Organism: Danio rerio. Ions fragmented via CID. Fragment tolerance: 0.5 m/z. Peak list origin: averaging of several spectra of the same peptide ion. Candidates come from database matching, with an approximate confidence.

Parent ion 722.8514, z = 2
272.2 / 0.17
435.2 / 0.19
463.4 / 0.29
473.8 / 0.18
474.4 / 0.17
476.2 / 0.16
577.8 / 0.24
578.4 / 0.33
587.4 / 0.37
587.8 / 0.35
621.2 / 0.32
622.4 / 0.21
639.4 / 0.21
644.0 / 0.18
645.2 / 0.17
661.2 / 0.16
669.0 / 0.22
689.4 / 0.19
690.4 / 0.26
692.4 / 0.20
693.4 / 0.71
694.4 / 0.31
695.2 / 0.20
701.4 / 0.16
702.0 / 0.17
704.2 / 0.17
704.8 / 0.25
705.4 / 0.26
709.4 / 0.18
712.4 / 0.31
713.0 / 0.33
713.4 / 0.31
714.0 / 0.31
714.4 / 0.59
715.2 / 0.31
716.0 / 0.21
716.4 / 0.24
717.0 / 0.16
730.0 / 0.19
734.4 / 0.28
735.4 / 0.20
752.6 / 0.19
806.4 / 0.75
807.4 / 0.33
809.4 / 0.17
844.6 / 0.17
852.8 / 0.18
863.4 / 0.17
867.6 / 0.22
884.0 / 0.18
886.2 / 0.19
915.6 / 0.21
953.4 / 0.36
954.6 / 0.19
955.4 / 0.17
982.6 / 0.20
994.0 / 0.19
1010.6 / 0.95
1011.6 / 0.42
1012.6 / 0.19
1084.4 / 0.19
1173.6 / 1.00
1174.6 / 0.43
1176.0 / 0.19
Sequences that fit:
* TGIYGFLDDTTNK - 99%
Modifications: none
Elemental formula: C64H97N15O23
Cleavages seen: 8 of 12
Annotation: {"b3": 272.2, "b4": 435.2, "y4": 463.4, "b5-H2O": 474.4, "y5": 578.4, "y10++": 587.4, "b6": 639.4, "y11++": 644.0, "y6": 693.4, "y6 M+1": 694.4, "b7-H2O": 734.4, "b7": 752.6, "y7": 806.4, "y7 M+1": 807.4, "b8": 867.6, "y8": 953.4, "y8 M+1": 954.6, "b9": 982.6, "y9": 1010.6, "y9 M+1": 1011.6, "y10": 1173.6, "y10 M+1": 1174.6}